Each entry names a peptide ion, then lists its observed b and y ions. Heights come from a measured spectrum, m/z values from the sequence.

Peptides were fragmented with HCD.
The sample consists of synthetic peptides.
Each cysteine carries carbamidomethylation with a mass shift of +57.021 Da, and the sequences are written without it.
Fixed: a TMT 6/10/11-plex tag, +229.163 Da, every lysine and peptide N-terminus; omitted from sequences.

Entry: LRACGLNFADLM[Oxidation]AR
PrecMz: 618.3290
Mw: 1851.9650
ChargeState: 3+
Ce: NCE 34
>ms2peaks
  175.1190 (I=19) <y1>
  246.1561 (I=6) <y2>
  250.1813 (I=5) <b2^2+>
  285.6999 (I=2) <b3^2+>
  343.2543 (I=1) <b1>
  365.7152 (I=3) <b4^2+>
  393.1915 (I=1) <y3>
  394.2260 (I=6) <b5^2+>
  450.7680 (I=8) <b6^2+>
  506.2755 (I=20) <y4>
  507.7894 (I=30) <b7^2+>
  581.3237 (I=20) <b8^2+>
  616.8422 (I=14) <b9^2+>
  621.3025 (I=9) <y5>
  674.3557 (I=100) <b10^2+>
  692.3396 (I=9) <y6>
  730.4232 (I=1) <b4>
  730.8977 (I=15) <b11^2+>
  787.4446 (I=1) <b5>
  804.4154 (I=5) <b12^2+>
  839.4080 (I=4) <y7>
  839.9340 (I=2) <b13^2+>
  900.5287 (I=1) <b6>
  953.4509 (I=2) <y8>
  1014.5716 (I=3) <b7>

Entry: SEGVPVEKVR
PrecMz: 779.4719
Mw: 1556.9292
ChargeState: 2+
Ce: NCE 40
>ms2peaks
  175.1190 (I=81) <y1>
  317.2022 (I=29) <b1>
  446.2448 (I=41) <b2>
  478.8082 (I=9) <y6^2+>
  503.2663 (I=91) <b3>
  602.3347 (I=67) <b4>
  631.4453 (I=33) <y3>
  642.8818 (I=14) <b8^2+>
  692.4160 (I=17) <b9^2+>
  798.4559 (I=9) <b6>
  927.4985 (I=18) <b7>
  956.6090 (I=100) <y6>
  1055.6775 (I=8) <y7>
  1112.6989 (I=45) <y8>
  1241.7415 (I=24) <y9>

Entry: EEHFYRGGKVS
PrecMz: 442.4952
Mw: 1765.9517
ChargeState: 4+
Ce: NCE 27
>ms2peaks
  106.0499 (I=2) <y1>
  313.1608 (I=21) <b3^2+>
  359.2128 (I=12) <b1>
  381.5555 (I=1) <y8^3+>
  386.6950 (I=3) <b4^2+>
  427.2418 (I=11) <y9^3+>
  470.2560 (I=7) <y10^3+>
  488.2554 (I=33) <b2>
  498.2954 (I=42) <y7^2+>
  521.6208 (I=10) <b9^3+>
  554.6437 (I=9) <b10^3+>
  571.8296 (I=100) <y8^2+>
  625.3143 (I=13) <b3>
  640.3591 (I=4) <y9^2+>
  676.4191 (I=3) <y5>
  704.8804 (I=1) <y10^2+>